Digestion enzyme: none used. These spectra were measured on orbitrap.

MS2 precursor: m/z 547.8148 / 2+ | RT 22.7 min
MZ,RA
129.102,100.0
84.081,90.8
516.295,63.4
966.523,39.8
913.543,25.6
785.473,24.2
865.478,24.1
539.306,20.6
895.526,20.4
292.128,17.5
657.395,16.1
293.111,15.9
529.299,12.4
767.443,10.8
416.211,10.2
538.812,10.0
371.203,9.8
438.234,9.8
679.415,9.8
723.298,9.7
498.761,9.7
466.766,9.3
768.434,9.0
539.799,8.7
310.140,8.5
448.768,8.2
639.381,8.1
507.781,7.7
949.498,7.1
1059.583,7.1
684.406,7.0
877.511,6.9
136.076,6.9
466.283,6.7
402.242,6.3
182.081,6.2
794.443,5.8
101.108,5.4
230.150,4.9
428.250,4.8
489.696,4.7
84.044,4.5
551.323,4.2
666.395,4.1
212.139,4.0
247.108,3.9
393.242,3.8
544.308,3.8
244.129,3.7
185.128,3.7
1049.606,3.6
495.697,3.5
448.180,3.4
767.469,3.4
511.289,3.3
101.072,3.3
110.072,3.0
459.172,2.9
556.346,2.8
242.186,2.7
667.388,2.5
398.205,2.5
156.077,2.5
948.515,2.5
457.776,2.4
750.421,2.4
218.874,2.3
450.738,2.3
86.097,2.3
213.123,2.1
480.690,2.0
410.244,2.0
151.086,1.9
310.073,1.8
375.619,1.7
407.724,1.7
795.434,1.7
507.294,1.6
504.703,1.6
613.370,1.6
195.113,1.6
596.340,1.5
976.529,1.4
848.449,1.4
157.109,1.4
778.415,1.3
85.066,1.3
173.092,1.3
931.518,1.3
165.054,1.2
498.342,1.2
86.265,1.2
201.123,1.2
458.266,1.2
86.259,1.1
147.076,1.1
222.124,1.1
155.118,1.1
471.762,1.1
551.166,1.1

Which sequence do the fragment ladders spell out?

The precursor ion (m/z 547.8148, charge 2+) has a neutral mass of 1093.615 Da.

Stepping through the y ions from the C-terminus, beginning from water plus a proton (19.018):
y1 182.081: +163.063 = Y
y2 310.140: +128.059 = Q
y3 438.234: +128.094 = K
y4 551.323: +113.089 = L/I
y5 679.415: +128.092 = K
y6 794.443: +115.028 = D
y7 865.478: +71.035 = A
y8 966.523: +101.045 = T
Gap between the last y ion and the whole peptide (MH+): 128.10 = K

b ions in order from the N-terminus, measured from a proton (1.007):
b2 230.150: +229.143 = possibly K + T (order not shown)
b(n) 416.211: +186.061 = possibly W, or A + D, or E + G (order not shown)
b(n) 544.308: +128.097 = K
b(n) 657.395: +113.087 = L/I
b(n) 913.543: +256.148 = possibly K + Q (order not shown)
Last b -> MH+ - H2O (whole peptide): 163.07 = Y

The matching peptide is KTADKLKQY; 1093.613 Da is its calculated mass. The mass differences alone cannot distinguish L from I.

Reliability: 0.99
Identified fragments: 182.081 -> y1, 310.140 -> y2, 438.234 -> y3, 551.323 -> y4, 679.415 -> y5, 794.443 -> y6, 865.478 -> y7, 966.523 -> y8, 230.150 -> b2, 416.211 -> b4, 544.308 -> b5, 657.395 -> b6, 393.242 -> b7^2, 913.543 -> b8, 292.128 -> y2-H2O, 293.111 -> y2-NH3, 848.449 -> y7-NH3, 948.515 -> y8-H2O, 949.498 -> y8-NH3, 212.139 -> b2-H2O, 213.123 -> b2-NH3, 398.205 -> b4-H2O, 639.381 -> b6-H2O, 767.469 -> b7-H2O, 895.526 -> b8-H2O, 448.768 -> b8-NH3^2, 101.108 -> a1, 538.812 -> precursor-H2O^2, 539.306 -> precursor-NH3^2, 428.250 -> int(ADKL), 498.342 -> int(KLKQ), 84.044 -> immonium Q-NH3, 84.081 -> immonium K-NH3, 86.097 -> immonium L/I, 101.072 -> immonium Q, 136.076 -> immonium Y